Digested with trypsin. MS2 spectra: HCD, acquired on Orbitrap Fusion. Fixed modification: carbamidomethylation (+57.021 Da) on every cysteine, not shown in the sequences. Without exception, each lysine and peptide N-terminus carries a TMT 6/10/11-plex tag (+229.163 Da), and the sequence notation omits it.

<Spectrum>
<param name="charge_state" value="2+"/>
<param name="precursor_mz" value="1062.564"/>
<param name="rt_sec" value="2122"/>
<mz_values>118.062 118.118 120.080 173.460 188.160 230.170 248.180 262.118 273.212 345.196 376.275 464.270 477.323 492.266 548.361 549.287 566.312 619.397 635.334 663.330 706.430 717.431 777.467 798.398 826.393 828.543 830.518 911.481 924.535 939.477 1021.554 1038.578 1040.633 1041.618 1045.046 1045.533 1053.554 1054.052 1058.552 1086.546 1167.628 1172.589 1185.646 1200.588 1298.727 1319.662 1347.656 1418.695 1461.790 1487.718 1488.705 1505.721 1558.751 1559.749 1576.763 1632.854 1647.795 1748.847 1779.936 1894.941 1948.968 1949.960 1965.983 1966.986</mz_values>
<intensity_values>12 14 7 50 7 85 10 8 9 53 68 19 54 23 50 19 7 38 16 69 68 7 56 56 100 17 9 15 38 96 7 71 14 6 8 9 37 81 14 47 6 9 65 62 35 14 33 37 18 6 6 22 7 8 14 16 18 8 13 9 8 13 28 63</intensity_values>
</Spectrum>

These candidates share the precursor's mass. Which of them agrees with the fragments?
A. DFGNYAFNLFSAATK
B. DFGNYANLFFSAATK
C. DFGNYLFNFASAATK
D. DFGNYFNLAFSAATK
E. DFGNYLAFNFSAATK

Which one? C, DFGNYLFNFASAATK. Matched b and y fragment ions: 19 for A, 19 for B, 27 for C, 21 for D and 21 for E.

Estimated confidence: firm, 99%
Interpreted peaks: 826.393 (b(5)), 939.477 (b(6)), 230.170 (intact tag), 1054.052 (prec-NH3²⁺), 1038.578 (y(8)), 663.330 (b(4)), 706.430 (y(5)), 376.275 (y(1)), 1185.646 (y(9)), 1200.588 (b(8)), 777.467 (y(6)), 798.398 (a(5)), 477.323 (y(2)), 345.196 (b(1)), 548.361 (y(3)), 1086.546 (b(7)), 619.397 (y(4)), 924.535 (y(7)), 1053.554 (prec-H2O²⁺), 1418.695 (b(10)), 1298.727 (y(10)), 1347.656 (b(9)), 492.266 (b(2)), 1505.721 (b(11)), 549.287 (b(3)), 464.270 (a(2)), 1461.790 (y(11)), 1647.795 (b(13)), 635.334 (a(4)), 1632.854 (y(13)), 911.481 (a(6)), 1319.662 (a(9)), 1576.763 (b(12)), 1058.552 (a(7)), 1779.936 (y(14)), 1172.589 (a(8)), 1559.749 (b(12)-NH3), 262.118 (int(FN)), 1748.847 (b(14)), 120.080 (Imm-F), 1021.554 (y(8)-NH3), 1558.751 (b(12)-H2O), 1488.705 (b(11)-NH3), 1487.718 (b(11)-H2O), 1167.628 (y(9)-H2O)